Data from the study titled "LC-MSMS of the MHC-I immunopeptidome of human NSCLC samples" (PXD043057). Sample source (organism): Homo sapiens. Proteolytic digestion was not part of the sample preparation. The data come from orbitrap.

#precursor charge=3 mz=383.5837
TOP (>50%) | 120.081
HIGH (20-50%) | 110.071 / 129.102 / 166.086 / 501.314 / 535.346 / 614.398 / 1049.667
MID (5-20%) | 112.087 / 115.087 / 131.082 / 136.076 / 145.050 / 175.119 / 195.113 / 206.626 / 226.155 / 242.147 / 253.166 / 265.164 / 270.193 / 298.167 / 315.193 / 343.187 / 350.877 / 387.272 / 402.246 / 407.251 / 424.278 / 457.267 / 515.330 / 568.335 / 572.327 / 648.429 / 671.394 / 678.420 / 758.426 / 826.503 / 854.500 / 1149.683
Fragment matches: 387.272 is y3 +LRV; 501.314 is y4 +N; 614.398 is y5 +L; 270.193 is b2 +LR; 407.251 is b3 +H; 535.346 is b4 +K; 648.429 is b5 +L; 253.166 is b2-17; 110.071 is imm. H; 112.087 is imm. R-17
Rank 1: LRHKLNLRV (prob. 99%)
PTMs: none
Theoretical neutral mass: 1147.7302 Da
Mass error: -0.8 ppm
Explained intensity: 28%
Bond coverage: 5 of 8
Protein match: ATP-dependent RNA helicase DDX42 (DDX42, Q86XP3)
Protein positions: 235-243
Protein's organism: Homo sapiens
Order not shown by the fragments: L1-R2, L7-V9